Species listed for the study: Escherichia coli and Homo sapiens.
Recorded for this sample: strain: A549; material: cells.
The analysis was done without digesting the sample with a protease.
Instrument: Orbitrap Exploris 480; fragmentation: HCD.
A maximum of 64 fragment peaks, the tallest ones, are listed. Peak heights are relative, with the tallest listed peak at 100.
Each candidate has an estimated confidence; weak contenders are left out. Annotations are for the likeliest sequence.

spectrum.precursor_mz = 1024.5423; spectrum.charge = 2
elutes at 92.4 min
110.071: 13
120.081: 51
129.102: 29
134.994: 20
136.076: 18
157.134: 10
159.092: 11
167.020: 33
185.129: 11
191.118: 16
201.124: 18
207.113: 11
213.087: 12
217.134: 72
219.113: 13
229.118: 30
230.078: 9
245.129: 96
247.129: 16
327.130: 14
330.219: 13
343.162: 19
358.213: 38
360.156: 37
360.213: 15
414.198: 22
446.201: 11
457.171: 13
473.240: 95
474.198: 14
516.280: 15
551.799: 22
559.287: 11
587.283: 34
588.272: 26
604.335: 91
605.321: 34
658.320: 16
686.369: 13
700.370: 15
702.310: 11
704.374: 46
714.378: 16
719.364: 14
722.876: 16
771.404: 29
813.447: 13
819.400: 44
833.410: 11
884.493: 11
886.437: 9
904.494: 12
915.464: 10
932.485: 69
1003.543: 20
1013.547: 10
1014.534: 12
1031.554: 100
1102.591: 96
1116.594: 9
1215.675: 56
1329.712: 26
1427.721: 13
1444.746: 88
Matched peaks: 247.13 y2 +DL | 360.21 y3 +I | 604.34 y5 +PF | 719.36 y6 +D | 833.41 y7 +N | 1116.59 y10 +VAI | 219.11 b2 +AF | 704.37 b7 | 819.40 b8 +D | 932.49 b9 +I | 1031.55 b10 +V | 516.28 b10(2+) | 1102.59 b11 +A | 551.80 b11(2+) | 1215.68 b12 +I | 1329.71 b13 +N | 1444.75 b14 +D | 722.88 b14(2+) | 771.40 b15(2+) +P | 229.12 y2-18 | 686.37 b7-18 | 915.46 b9-17 | 1013.55 b10-18 | 1014.53 b10-17 | 1427.72 b14-17 | 191.12 a2 | 904.49 a9 | 157.13 internal AI-28 | 185.13 internal AI | 213.09 internal DP | 217.13 internal PF-28 | 230.08 internal ND | 245.13 internal PF | 327.13 internal NDP | 343.16 internal IND | 358.21 internal PFI | 360.16 internal DPF | 414.20 internal AIND | 473.24 internal DPFI | 474.20 internal NDPF | 120.08 Imm-F
ID: AFNSGKVDIVAINDPFIDL
Confidence in the match: secure, 99%
Modifications: none
Calculated mass: 2047.0626 Da
Error: +3.6 ppm
Explained intensity: 77%
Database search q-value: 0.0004
Organism: Homo sapiens
Observed mass: 2047.070 Da
Order not shown by the fragments: A1-F2, N3-V7, D18-L19